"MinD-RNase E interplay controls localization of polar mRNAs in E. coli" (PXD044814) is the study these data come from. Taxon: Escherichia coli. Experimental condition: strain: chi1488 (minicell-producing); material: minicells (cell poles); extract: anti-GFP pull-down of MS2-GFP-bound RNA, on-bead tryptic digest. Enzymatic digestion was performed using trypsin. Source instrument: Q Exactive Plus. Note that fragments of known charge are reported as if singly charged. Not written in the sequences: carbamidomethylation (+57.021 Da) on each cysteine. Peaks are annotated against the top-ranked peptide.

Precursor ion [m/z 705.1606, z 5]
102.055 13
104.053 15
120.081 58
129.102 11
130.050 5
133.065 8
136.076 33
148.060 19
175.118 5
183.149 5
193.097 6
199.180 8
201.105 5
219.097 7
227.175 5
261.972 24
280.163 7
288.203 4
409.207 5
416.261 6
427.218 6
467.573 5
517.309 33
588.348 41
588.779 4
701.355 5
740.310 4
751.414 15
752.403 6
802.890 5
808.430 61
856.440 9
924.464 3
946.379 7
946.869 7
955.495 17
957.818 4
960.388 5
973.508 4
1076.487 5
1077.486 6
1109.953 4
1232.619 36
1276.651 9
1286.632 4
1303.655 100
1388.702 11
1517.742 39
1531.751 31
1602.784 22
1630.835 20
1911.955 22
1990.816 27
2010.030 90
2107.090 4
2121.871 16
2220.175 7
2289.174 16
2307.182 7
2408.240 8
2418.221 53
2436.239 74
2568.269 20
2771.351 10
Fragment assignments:
175.118,y1
288.203,y2
416.261,y3
517.309,y4
588.348,y5
751.414,y6
808.430,y7
955.495,y8
2289.174,y20
588.779,b11^2
2010.030,b19
2107.090,b20
2220.175,b21
2307.182,b22
2436.239,b23
856.440,b24^3
2771.351,b26
924.464,b26^3
2418.221,b23-H2O
2408.240,a23
427.218,internal PLSE
102.055,imm. E
104.053,imm. M
120.081,imm. F
136.076,imm. Y
Possible sequences: {"GM[Oxidation]LKGQESEVTGVKIHAEVPLSEMFGYATQLR": "85%"}
Modified residues: oxidation on M2
Molecular formula: C154H249N41O49S2
Backbone bonds with an ion: 15 of 31
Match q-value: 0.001
Protein: Elongation factor G (fusA, P0A6N0)
Residues: 640-671
Taxon: Escherichia coli
Order not shown by the fragments: G1-T11, V13-V19